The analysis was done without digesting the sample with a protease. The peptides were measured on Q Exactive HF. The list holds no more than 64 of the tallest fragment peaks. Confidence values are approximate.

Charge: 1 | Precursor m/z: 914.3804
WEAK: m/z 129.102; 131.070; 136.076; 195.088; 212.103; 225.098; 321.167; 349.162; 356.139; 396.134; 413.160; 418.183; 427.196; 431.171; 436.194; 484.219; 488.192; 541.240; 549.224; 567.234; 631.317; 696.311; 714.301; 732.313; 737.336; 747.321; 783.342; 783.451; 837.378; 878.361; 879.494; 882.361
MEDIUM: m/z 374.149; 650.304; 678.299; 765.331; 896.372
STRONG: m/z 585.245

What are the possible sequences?
[-17.0265]-QAFPGGHSM (confidence 99%)

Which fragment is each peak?
y3 374.15, y4 431.17, y5 488.19, y6 585.25, y7 732.31, b4 427.20, b5 484.22, b6 541.24, b7 678.30, b8 765.33, y3-H2O 356.14, y4-H2O 413.16, y6-H2O 567.23, y7-H2O 714.30, b8-H2O 747.32, a7 650.30, a8 737.34, precursor-H2O 896.37, internal GH 195.09, internal PGG 212.10, internal HS 225.10, internal PGGH 349.16, internal PGGHS 436.19

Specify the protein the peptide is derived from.
DNA ligase 3 (LIG3, P49916, Homo sapiens), residues 547 to 555.

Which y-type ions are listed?
y3, y4, y5, y6 and y7.

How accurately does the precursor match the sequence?
Calc. m/z 914.3825, error -2.3 ppm.